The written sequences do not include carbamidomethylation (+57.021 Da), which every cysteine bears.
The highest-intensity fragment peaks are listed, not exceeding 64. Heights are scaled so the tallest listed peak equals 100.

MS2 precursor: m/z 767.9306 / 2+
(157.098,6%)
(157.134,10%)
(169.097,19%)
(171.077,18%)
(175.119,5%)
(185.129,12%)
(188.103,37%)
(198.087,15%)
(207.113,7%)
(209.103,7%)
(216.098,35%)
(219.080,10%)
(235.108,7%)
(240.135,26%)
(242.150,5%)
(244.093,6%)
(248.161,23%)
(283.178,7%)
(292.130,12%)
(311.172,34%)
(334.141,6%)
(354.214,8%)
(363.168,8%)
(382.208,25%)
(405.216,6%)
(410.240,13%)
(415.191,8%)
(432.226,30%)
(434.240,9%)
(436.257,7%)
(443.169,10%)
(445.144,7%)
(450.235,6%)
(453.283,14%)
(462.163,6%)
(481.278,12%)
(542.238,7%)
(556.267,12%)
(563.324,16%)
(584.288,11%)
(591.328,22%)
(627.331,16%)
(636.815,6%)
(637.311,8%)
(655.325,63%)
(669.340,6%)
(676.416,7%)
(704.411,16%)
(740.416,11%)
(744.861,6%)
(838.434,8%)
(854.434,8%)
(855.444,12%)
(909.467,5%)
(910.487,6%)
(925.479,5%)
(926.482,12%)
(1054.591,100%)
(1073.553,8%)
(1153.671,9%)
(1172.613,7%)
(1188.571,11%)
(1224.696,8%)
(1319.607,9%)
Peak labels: 175.119 [y1] | 1054.591 [y9] | 1224.696 [y11] | 169.097 [b2] | 240.135 [b3] | 311.172 [b4] | 382.208 [b5] | 481.278 [b6] | 283.178 [a4] | 354.214 [a5] | 453.283 [a6] | 242.150 [int(AAV)] | 410.240 [int(PAAAV)]
Candidates, best first:
1) APAAAVPAELVQLER [0.90]
Chemical formula: C68H115N19O21
Calculated monoisotopic mass: 1533.8515 Da
Error: -3.2 ppm
Matched intensity: 31%
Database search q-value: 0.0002
Stretches of unproven order: A1-P2, P7-E14

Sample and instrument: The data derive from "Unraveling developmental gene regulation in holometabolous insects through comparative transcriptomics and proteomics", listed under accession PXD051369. organism=Bombyx mori. The sample: material: whole animal; time: egg, freshly laid (white); stage: egg. Peptides were generated by digestion with trypsin. The spectra come from Orbitrap Exploris 480, and fragmentation was by HCD.